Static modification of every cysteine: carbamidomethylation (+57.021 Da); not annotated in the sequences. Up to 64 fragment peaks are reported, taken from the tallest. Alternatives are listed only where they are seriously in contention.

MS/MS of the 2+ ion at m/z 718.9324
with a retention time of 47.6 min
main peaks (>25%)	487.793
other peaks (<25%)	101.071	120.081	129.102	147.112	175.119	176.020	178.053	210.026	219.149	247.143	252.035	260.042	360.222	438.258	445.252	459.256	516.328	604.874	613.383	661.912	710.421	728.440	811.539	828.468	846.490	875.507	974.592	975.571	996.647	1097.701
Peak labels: 147.112 y1+ +K | 360.222 y4+ +AAA | 811.539 y8+ | 996.647 y10+ +GK | 1097.701 y11+ +T | 613.383 y12++ +Q | 661.912 y13++ +P | 129.102 y1-H2O+ | 604.874 y12-NH3++ | 710.421 parent-NH3++ | 101.071 imm. Q
Call: NPQTGKPIKIAAAK, 99%
Formula: C64H113N19O18
Calculated mass: 1435.8511 Da
Intensity explained: 24%
Bonds covered: 7 of 13
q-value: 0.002
From protein: DNA-binding protein HU-beta (hupB, P05384)
Observed mass: 1435.850 Da
Residues whose order the peaks leave open: G5-K6, P7-I10

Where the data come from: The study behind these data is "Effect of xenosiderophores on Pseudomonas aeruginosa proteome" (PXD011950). Species of origin: Pseudomonas aeruginosa PAO1. Digest: trypsin. Spectra from Q Exactive.